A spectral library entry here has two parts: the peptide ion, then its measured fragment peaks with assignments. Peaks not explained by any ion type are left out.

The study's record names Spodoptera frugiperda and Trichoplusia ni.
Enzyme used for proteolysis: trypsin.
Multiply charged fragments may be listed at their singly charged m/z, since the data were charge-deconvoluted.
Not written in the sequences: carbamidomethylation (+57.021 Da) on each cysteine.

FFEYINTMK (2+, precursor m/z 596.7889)
120.081:100 <immonium F>
129.102:7 <y1-H2O>
130.086:5 <y1-NH3>
136.076:5 <immonium Y>
147.113:9 <y1>
188.103:1 <int NT-CO>
198.088:2 <int NT-H2O>
216.098:4 <int NT>
228.134:2 <int IN>
249.123:3 <int FE-CO>
265.118:2 <int EY-CO>
267.149:34 <a2>
277.118:4 <int FE>
278.153:4 <y2>
293.113:4 <int EY>
295.144:7 <b2>
311.171:2 <int INT-H2O>
329.181:2 <int INT>
379.201:5 <y3>
391.198:1 <int YIN>
424.186:2 <b3>
440.180:2 <int FEY>
475.232:1 <y4-H2O>
476.219:3 <y4-NH3>
492.249:1 <int YINT>
493.244:8 <y4>
606.330:5 <y5>
769.391:7 <y6>
880.419:3 <y7-H2O>
898.434:8 <y7>
1045.504:2 <y8>
Confidence: high

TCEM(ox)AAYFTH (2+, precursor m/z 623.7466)
110.072:64 <immonium H>
120.081:19 <immonium F>
133.043:23 <immonium C(cam)>
136.076:52 <immonium Y>
156.077:100 <y1>
234.090:11 <a2>
239.114:16 <y2-H2O>
244.073:9 <b2-H2O>
257.124:43 <y2>
262.084:31 <b2>
391.127:9 <b3>
404.193:22 <y3>
567.258:14 <y4>
638.296:12 <y5>
709.334:15 <y6>
Confidence: high

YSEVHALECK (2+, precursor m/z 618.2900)
110.071:43 <immonium H>
129.102:68 <y1-H2O>
130.086:31 <y1-NH3>
133.043:13 <immonium C(cam)>
136.076:100 <immonium Y>
147.113:41 <y1>
223.107:29 <a2>
233.092:27 <b2-H2O>
251.101:25 <b2>
307.142:59 <y2>
322.187:34 <int HAL>
362.134:37 <b3-H2O>
380.144:19 <b3>
451.229:30 <int HALE>
549.270:21 <y4>
620.307:51 <y5>
687.307:16 <b6>
757.365:92 <y6>
856.435:29 <y7>
929.436:11 <b8>
985.475:16 <y8>
1072.509:41 <y9>
Confidence: high